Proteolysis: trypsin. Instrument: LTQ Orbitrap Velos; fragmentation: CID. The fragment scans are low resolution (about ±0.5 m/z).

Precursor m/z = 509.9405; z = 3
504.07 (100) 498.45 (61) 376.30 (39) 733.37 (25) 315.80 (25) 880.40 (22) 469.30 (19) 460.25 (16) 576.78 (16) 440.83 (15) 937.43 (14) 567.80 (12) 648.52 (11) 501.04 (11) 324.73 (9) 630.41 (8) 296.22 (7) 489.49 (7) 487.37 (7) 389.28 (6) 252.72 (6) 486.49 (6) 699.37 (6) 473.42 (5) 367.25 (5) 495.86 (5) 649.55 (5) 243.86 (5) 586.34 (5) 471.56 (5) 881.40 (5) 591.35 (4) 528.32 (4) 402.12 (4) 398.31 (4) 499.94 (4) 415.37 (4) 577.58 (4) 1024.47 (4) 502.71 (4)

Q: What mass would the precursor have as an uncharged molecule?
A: Using (m/z − 1.00728) × 3, the mass is 1526.800 Da.

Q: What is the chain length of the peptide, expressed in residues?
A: It contains 8 residues.

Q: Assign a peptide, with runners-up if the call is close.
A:
- (tmt)-QC(nem)FFGSQK(tmt) 99%

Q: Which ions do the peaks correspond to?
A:
- y2++, 252.72
- y3++, 296.22
- y4-H2O++, 315.80
- y4++, 324.73
- y1, 376.30
- y5-H2O++, 389.28
- y5++, 398.31
- b4++, 440.83
- b5-H2O++, 460.25
- b5++, 469.30
- y2-NH3, 487.37
- p-H2O+++, 504.07
- b7-H2O++, 567.80
- b7++ or y7-H2O++, 576.78
- b2, 586.34
- y3, 591.35
- y4-H2O, 630.41
- y4, 648.52
- y4 isotope, 649.55
- b3, 733.37
- b4, 880.40
- b4 isotope, 881.40
- b5, 937.43
- b6, 1024.47

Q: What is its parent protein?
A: Fibronectin type III domain-containing protein 3B (Fndc3b, Q6NWW9), residues 430 to 437.

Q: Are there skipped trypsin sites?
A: Count: 0.

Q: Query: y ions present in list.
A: y1, y2, y3, y4 and y5.